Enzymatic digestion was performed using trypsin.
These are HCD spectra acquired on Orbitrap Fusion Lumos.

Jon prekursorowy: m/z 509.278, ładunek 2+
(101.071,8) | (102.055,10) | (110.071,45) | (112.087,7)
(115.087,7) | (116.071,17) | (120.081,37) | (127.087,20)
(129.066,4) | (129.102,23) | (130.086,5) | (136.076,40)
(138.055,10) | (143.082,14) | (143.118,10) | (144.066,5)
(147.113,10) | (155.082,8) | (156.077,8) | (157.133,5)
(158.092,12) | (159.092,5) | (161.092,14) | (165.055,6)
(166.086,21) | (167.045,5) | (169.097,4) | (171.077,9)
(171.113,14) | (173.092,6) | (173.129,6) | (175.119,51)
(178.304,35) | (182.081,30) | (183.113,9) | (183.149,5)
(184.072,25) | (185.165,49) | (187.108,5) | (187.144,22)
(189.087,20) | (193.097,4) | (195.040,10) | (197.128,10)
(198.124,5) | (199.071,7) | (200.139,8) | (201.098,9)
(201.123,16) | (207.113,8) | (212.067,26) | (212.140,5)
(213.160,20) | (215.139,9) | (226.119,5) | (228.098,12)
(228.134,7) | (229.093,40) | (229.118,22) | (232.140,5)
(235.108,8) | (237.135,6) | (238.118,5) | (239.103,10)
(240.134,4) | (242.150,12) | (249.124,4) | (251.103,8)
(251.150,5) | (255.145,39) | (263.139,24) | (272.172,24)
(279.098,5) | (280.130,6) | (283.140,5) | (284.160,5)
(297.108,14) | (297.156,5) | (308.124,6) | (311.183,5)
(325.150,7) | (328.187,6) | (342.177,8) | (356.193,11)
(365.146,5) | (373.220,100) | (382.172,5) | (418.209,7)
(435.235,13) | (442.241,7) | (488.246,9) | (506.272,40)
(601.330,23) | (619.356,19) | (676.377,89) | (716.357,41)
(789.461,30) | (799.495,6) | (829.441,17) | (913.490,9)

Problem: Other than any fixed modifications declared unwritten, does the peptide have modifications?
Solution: The answer is no.

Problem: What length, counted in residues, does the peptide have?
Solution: 9 amino acid residues.

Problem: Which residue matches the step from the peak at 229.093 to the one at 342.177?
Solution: Spacing 113.084 -> leucine or isoleucine (L/I), residue mass 113.084.

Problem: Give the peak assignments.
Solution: y6 = 676.38, y1 = 175.12, b2 = 229.09, imm. Y = 136.08, y4 = 506.27, y2-NH3 = 255.15, y7 = 789.46, b2-NH3 = 212.07, y2 = 272.17, y5 = 619.36, y3 = 435.24, y1-NH3 = 158.09, int. GLA = 242.15, a2 = 201.10, b3 = 342.18, b3-NH3 = 325.15, y3-NH3 = 418.21, imm. R-NH3 = 112.09, b4-NH3 = 382.17

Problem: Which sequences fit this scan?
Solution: NNLGLAYPR
Confidence: very high, 99%

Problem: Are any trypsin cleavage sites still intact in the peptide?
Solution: No site was missed.

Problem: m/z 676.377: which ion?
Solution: The ion observed at m/z 676.377 is y6. It represents the last 6 residues (GLAYPR), charge 1+.

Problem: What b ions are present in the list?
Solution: b2 and b3.

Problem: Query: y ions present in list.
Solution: y1, y2, y3, y4, y5, y6 and y7.